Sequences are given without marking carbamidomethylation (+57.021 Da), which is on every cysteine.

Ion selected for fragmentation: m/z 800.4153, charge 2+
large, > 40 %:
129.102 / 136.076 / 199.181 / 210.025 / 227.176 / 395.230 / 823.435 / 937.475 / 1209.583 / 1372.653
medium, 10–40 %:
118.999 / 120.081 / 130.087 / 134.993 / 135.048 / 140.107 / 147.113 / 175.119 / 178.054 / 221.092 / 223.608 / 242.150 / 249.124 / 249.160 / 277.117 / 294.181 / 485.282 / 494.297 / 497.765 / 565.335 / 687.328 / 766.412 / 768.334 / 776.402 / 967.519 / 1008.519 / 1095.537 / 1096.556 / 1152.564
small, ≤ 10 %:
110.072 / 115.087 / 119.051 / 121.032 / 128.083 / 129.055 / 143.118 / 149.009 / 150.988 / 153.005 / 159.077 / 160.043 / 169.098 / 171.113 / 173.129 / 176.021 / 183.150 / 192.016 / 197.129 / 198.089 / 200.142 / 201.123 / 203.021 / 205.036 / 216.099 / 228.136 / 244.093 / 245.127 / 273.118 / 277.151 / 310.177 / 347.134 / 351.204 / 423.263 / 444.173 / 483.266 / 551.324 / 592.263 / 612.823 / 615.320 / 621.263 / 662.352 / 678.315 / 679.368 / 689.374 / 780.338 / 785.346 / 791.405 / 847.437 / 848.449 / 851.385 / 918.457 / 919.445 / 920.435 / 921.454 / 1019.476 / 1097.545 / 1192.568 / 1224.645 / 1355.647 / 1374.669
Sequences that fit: {"EFVKESDTIQLYK": "90%"}
Molecular formula: C73H114N16O24
Mass error: -2.0 ppm
Intensity explained: 23%
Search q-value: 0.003
Protein: Exportin-1 (CRM1, P30822)
Residues: 454-466
Precursor neutral mass: 1598.816 Da
Stretches of unproven order: E1-F2, S6-I9
Ion assignments: 120.08 [immonium F], 129.10 [y1-H2O], 130.09 [y1-NH3], 136.08 [immonium Y], 147.11 [y1], 249.12 [a2], 277.12 [b2], 310.18 [y2], 423.26 [y3], 551.32 [y4], 612.82 [y10 2+], 615.32 [b5-H2O], 662.35 [y11 2+], 791.41 [p-H2O 2+], 967.52 [y8], 1096.56 [y9], 1224.65 [y10]

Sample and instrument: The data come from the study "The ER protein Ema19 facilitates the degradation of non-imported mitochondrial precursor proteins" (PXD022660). Species listed for the study: Chlamydomonas reinhardtii and Saccharomyces cerevisiae. The digestion used trypsin. Analysis was carried out on Q Exactive HF. Where isotope peaks gave a fragment's charge, it was converted to its singly charged m/z.